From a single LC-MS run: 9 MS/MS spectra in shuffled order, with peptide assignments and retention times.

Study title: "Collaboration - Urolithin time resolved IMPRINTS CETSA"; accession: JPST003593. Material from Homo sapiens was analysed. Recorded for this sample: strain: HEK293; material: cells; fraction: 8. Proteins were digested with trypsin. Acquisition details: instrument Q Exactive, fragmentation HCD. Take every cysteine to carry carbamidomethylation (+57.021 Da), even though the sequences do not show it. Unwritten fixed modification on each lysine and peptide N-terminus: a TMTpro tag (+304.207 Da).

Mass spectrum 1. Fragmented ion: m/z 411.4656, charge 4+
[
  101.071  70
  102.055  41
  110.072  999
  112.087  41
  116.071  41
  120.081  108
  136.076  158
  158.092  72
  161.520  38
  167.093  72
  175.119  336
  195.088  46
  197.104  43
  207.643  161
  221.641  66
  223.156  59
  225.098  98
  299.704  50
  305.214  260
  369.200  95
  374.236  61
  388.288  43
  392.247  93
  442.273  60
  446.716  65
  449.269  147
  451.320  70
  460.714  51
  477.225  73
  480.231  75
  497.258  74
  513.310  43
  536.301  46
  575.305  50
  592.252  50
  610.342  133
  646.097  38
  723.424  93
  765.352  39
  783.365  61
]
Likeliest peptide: SGSCSHILQGHR (almost certain)
Fragment assignments: {"imm. Q": 101.071, "imm. H": 110.072, "imm. R-17": 112.087, "y(1)-17": 158.092, "int GH-28": 167.093, "y(1)": 175.119, "int GH": 195.088, "int SH-28": 197.104, "int SH": 225.098, "cleaved tag": 305.214, "y(3)": 369.200, "b(1)": 392.247, "b(2)": 449.269, "b(6)(2+)": 460.714, "y(4)-17": 480.231, "y(4)": 497.258, "b(3)": 536.301, "y(5)": 610.342, "y(6)": 723.424, "b(5)-18": 765.352, "b(5)": 783.365}
Retention time: 21.5 min

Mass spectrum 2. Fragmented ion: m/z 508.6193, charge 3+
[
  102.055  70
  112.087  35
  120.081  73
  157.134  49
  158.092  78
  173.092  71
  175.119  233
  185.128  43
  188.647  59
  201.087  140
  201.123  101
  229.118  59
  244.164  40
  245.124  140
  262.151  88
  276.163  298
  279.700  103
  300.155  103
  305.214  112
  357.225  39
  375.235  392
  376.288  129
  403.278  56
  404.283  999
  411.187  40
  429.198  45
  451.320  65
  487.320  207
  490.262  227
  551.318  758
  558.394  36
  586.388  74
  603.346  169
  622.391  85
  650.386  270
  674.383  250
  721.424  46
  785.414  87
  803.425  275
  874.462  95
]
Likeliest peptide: VM[Oxidation]VAEALDISR (almost certain)
Fragment assignments: {"imm. E": 102.055, "imm. R-17": 112.087, "int AL-28": 157.134, "y(1)-17": 158.092, "int AE-28": 173.092, "y(1)": 175.119, "int AL": 185.128, "int AE": 201.087, "int IS": 201.123, "int LD": 229.118, "y(2)-17": 245.124, "y(2)": 262.151, "int VAE": 300.155, "cleaved tag": 305.214, "y(3)-18": 357.225, "y(3)": 375.235, "a(1)": 376.288, "b(1)": 404.283, "int EALD": 429.198, "b(2)-64": 487.320, "y(4)": 490.262, "b(2)": 551.318, "b(3)-64": 586.388, "y(5)": 603.346, "a(3)": 622.391, "b(3)": 650.386, "y(6)": 674.383, "b(4)": 721.424, "y(7)-18": 785.414, "y(7)": 803.425, "y(8)": 874.462}
Retention time: 51.0 min

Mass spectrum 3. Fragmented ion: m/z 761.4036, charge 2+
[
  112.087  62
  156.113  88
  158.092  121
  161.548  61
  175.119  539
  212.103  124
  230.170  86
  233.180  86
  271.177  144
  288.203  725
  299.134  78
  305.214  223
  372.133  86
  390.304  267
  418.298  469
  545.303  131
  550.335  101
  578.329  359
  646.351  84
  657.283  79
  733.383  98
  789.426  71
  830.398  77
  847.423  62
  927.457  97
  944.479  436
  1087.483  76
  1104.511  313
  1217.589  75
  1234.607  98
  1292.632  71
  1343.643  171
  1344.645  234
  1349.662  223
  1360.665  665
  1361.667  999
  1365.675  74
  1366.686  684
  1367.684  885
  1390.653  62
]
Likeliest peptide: LCPNSTGAEIR (almost certain)
Fragment assignments: {"imm. R-17": 112.087, "y(1)-17": 158.092, "y(1)": 175.119, "int PN": 212.103, "y(2)-17": 271.177, "y(2)": 288.203, "int PNS": 299.134, "cleaved tag": 305.214, "int CPN": 372.133, "a(1)": 390.304, "b(1)": 418.298, "y(5)": 545.303, "a(2)": 550.335, "b(2)": 578.329, "y(6)": 646.351, "y(7)": 733.383, "b(4)": 789.426, "y(8)-17": 830.398, "y(8)": 847.423, "y(9)-17": 927.457, "y(9)": 944.479, "y(10)-17": 1087.483, "y(10)": 1104.511, "b(9)-17": 1217.589, "b(9)": 1234.607}
Retention time: 37.9 min

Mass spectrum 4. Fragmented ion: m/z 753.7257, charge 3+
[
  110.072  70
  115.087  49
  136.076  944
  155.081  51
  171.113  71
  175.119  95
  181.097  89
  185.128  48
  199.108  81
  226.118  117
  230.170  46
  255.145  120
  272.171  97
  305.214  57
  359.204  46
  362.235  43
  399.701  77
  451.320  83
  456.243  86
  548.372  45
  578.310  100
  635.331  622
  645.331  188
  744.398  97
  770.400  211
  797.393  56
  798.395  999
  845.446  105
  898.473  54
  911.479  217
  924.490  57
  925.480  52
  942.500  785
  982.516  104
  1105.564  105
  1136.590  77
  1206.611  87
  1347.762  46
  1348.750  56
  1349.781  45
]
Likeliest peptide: GSEGYLAATYPTVGQTSPR (almost certain)
Fragment assignments: {"imm. Y": 136.076, "int PT-28": 171.113, "y(1)": 175.119, "int PT-18": 181.097, "int LA": 185.128, "int PT": 199.108, "y(2)-17": 255.145, "y(2)": 272.171, "cleaved tag": 305.214, "y(3)": 359.204, "b(1)": 362.235, "b(3)": 578.310, "b(4)": 635.331, "y(6)": 645.331, "y(7)": 744.398, "a(5)": 770.400, "b(5)": 798.395, "y(8)": 845.446, "b(6)": 911.479, "y(9)-18": 924.490, "y(9)-17": 925.480, "y(9)": 942.500, "b(7)": 982.516, "y(10)": 1105.564, "b(9)-18": 1136.590, "y(11)": 1206.611}
Retention time: 47.4 min

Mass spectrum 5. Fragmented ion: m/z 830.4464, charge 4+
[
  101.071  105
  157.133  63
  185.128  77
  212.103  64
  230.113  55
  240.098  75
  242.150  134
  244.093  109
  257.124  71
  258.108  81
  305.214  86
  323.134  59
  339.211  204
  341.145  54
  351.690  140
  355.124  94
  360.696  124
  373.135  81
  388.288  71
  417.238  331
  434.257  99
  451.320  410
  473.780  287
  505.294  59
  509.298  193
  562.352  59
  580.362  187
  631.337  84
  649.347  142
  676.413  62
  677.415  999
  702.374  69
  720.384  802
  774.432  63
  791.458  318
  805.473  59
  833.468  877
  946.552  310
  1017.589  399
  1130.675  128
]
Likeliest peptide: EAGSALLALQQTALQEDQENINPEK (almost certain)
Fragment assignments: {"imm. Q": 101.071, "int AL-28": 157.133, "int AL": 185.128, "int NP": 212.103, "int QT": 230.113, "int QE-18": 240.098, "int LQ": 242.150, "int DQ": 244.093, "int QQ": 257.124, "int QE": 258.108, "cleaved tag": 305.214, "int NPE-18": 323.134, "y(3)(2+)": 339.211, "int NPE": 341.145, "int QED-18": 355.124, "int QED": 373.135, "b(1)": 434.257, "y(1)": 451.320, "b(2)": 505.294, "y(2)-18": 562.352, "y(2)": 580.362, "b(4)-18": 631.337, "b(4)": 649.347, "y(3)": 677.415, "b(5)-18": 702.374, "b(5)": 720.384, "y(4)-17": 774.432, "y(4)": 791.458, "a(6)": 805.473, "b(6)": 833.468, "b(7)": 946.552, "b(8)": 1017.589, "b(9)": 1130.675}
Retention time: 64.3 min

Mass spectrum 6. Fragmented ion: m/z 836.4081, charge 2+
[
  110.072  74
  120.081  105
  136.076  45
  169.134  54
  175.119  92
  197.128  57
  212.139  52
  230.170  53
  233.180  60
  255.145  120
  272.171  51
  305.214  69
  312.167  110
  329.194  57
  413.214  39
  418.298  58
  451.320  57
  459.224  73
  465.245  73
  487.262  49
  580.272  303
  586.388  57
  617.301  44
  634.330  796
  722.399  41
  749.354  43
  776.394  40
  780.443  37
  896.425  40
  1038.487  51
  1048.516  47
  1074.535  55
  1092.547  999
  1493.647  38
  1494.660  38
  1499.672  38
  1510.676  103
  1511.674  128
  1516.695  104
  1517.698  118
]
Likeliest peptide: CDPVFDFGTGPR (almost certain)
Fragment assignments: {"imm. F": 120.081, "int PV-28": 169.134, "y(1)": 175.119, "int PV": 197.128, "y(2)-17": 255.145, "y(2)": 272.171, "cleaved tag": 305.214, "y(3)-17": 312.167, "y(3)": 329.194, "y(4)-17": 413.214, "int DPVF": 459.224, "b(1)": 465.245, "y(5)": 487.262, "b(2)": 580.272, "y(6)-17": 617.301, "y(6)": 634.330, "y(7)": 749.354, "b(4)": 776.394, "y(8)": 896.425, "b(6)": 1038.487, "y(10)-18": 1074.535, "y(10)": 1092.547}
Retention time: 53.6 min

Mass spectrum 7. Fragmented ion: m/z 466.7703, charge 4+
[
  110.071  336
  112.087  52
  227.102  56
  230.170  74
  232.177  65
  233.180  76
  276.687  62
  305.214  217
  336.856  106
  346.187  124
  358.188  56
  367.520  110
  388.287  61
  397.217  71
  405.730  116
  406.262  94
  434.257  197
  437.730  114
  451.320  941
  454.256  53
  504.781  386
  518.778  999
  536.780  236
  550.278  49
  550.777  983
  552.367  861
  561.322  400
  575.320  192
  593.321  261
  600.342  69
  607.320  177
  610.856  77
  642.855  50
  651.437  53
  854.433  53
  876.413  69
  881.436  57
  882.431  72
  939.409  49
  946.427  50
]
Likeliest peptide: EM[Oxidation]HRPELVTK (almost certain)
Fragment assignments: {"imm. H": 110.071, "imm. R-17": 112.087, "int PE": 227.102, "y(2)(2+)": 276.687, "cleaved tag": 305.214, "b(6)(3+)": 367.520, "a(1)": 406.262, "b(1)": 434.257, "b(4)(2+)": 437.730, "y(1)": 451.320, "b(6)(2+)": 550.777, "y(2)": 552.367, "b(7)(2+)": 607.320, "y(3)": 651.437}
Retention time: 29.6 min

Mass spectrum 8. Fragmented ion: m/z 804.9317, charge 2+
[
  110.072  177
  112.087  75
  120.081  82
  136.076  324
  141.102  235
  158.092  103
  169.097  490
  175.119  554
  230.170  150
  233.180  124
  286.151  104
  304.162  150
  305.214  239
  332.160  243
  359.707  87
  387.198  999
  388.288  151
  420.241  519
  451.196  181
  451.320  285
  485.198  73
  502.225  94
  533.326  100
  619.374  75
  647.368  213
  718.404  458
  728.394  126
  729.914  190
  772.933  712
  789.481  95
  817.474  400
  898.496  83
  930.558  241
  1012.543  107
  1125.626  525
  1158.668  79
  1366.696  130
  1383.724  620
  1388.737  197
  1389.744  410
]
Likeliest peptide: DINAVLIDM[Oxidation]ER (almost certain)
Fragment assignments: {"imm. R-17": 112.087, "y(1)-17": 158.092, "y(1)": 175.119, "y(2)-18": 286.151, "y(2)": 304.162, "cleaved tag": 305.214, "y(3)-64": 387.198, "b(1)": 420.241, "y(3)": 451.196, "y(4)-64": 502.225, "b(2)": 533.326, "a(3)": 619.374, "b(3)": 647.368, "b(4)": 718.404, "y(6)-64": 728.394, "p-64(2+)": 772.933, "a(5)": 789.481, "b(5)": 817.474, "y(8)-64": 898.496, "b(6)": 930.558, "y(9)-64": 1012.543, "y(10)-64": 1125.626, "b(8)": 1158.668}
Retention time: 51.0 min

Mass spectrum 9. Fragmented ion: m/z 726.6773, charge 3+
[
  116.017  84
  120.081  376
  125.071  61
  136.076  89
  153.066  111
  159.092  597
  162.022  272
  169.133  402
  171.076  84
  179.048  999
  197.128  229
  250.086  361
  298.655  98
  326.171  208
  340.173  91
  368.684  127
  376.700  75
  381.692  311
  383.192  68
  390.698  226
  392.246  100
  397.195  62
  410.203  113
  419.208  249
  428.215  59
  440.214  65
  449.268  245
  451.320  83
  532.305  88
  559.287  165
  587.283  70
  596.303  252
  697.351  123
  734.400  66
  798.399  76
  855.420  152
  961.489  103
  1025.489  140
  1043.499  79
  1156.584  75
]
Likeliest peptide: SGM[Oxidation]TTGSTLPVEGGFWAC (almost certain)
Fragment assignments: {"imm. F": 120.081, "imm. W": 159.092, "int PV-28": 169.133, "y(1)": 179.048, "int PV": 197.128, "y(2)": 250.086, "int PVE": 326.171, "int PVEG": 383.192, "b(1)": 392.246, "int PVEGG": 440.214, "b(2)": 449.268, "b(3)-64": 532.305, "int PVEGGF": 587.283, "b(3)": 596.303, "b(4)": 697.351, "b(5)-64": 734.400, "b(5)": 798.399, "b(6)": 855.420, "b(8)-18": 1025.489, "b(8)": 1043.499, "b(9)": 1156.584}
Retention time: 66.7 min